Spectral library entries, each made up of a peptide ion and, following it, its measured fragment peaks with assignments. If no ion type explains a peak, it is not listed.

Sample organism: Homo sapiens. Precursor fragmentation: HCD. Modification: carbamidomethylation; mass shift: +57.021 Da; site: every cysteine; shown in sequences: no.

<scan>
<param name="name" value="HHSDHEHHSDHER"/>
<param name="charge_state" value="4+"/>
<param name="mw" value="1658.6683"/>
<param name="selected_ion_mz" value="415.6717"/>
<peak_mz>102.06 110.07 138.07 175.12 221.11 225.10 247.13 249.10 253.09 267.11 275.12 278.63 298.62 304.16 307.62 322.14 340.12 368.82 372.15 381.67 390.67 395.17 404.17 411.17 411.42 431.67 440.68 441.22 459.20 469.17 477.18 508.21 514.72 523.72 556.25 592.25 610.23 614.24 625.27 643.28 693.28 715.29 743.28 762.33 780.34</peak_mz>
<relInt>0.026 1.000 0.024 0.085 0.073 0.044 0.011 0.013 0.014 0.041 0.117 0.011 0.034 0.043 0.036 0.035 0.049 0.013 0.058 0.038 0.107 0.068 0.012 0.107 0.038 0.011 0.038 0.123 0.046 0.018 0.067 0.109 0.032 0.027 0.052 0.012 0.026 0.011 0.013 0.094 0.014 0.014 0.052 0.010 0.029</relInt>
<annotation>"immonium E" "immonium H" "b2++" "y1" "y3++" "int. HS" "a2" "int. HE-H2O" "int. DH" "int. HE" "b2" "y4++" "b5-H2O++" "y2" "b5++" "y5++" "int. HSD" "b9+++" "b6++" "y6-H2O++" "y6++" "y9+++" "int. HEH" "precursor-H2O++++" "precursor-NH3++++" "b7-H2O++" "b7++" "y3" "y7++" "int. SDHE" "b4" "y12+++" "y8-H2O++" "y8++" "y4" "y9++" "b10++" "b5" "y5-H2O" "y5" "y11++" "a6" "b6" "y6-H2O" "y6"</annotation>
</scan>
Confidence in the match: 0.90

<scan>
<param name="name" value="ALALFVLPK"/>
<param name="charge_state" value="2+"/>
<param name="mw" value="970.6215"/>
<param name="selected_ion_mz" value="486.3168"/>
<peak_mz>120.08 129.10 130.09 147.11 157.13 183.15 185.13 211.14 213.16 219.15 226.15 233.16 244.17 247.14 256.17 261.16 298.21 332.20 339.24 357.25 360.23 431.26 456.32 473.31 603.39 716.47 787.51</peak_mz>
<relInt>0.087 0.083 0.031 0.067 1.000 0.018 0.524 0.060 0.013 0.065 0.116 0.038 0.464 0.046 0.191 0.074 0.017 0.184 0.012 0.130 0.102 0.178 0.073 0.019 0.179 0.095 0.202</relInt>
<annotation>"immonium F" "y1-H2O" "y1-NH3" "y1" "a2" "int. LP-CO" "b2" "int. LP" "int. VL" "int. FV-CO" "y2-H2O" "int. LF-CO" "y2" "int. FV" "b3" "int. LF" "int. LAL" "int. ALF" "y3-H2O" "y3" "int. LFV" "int. ALFV" "y4" "int. LFVL" "y5" "y6" "y7"</annotation>
</scan>
Confidence in the match: 0.99

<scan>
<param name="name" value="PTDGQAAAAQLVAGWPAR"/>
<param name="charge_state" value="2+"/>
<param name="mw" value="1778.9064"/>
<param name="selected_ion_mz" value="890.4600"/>
<peak_mz>159.09 175.12 181.10 199.11 296.13 314.14 328.16 343.21 499.22 529.29 570.26 586.31 641.30 657.35 712.33 756.42 783.37 869.51 911.42 997.55 1024.51 1068.60 1123.58 1139.64 1210.67 1281.71 1437.72</peak_mz>
<relInt>0.034 0.261 0.039 0.061 0.037 0.186 0.043 1.000 0.222 0.178 0.220 0.482 0.173 0.533 0.156 0.269 0.080 0.243 0.053 0.253 0.059 0.467 0.177 0.447 0.483 0.217 0.076</relInt>
<annotation>"immonium W" "y1" "b2-H2O" "b2" "b3-H2O" "b3" "int. GQAA" "y3" "b5" "y4" "b6" "y5" "b7" "y6" "b8" "y7" "b9" "y8" "b10" "y9" "b11" "y10" "b12" "y11" "y12" "y13" "b15"</annotation>
</scan>
Confidence in the match: 0.99

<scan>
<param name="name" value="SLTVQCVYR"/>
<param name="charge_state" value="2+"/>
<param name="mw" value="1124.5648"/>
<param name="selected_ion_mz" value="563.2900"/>
<peak_mz>133.04 136.08 173.13 175.12 183.11 200.14 201.12 228.13 284.16 302.17 321.16 338.18 383.23 437.25 597.28 672.30 708.31 725.34 824.40 925.45</peak_mz>
<relInt>0.079 0.263 1.000 0.230 0.094 0.265 0.380 0.059 0.201 0.099 0.047 0.110 0.052 0.051 0.192 0.051 0.077 0.465 0.241 0.442</relInt>
<annotation>"immonium C(cam)" "immonium Y" "a2" "y1" "b2-H2O" "int. VQ-CO" "b2" "int. VQ" "b3-H2O" "b3" "y2-NH3" "y2" "b4-H2O" "y3" "y4" "b6-NH3" "y5-NH3" "y5" "y6" "y7"</annotation>
</scan>
Confidence in the match: 0.99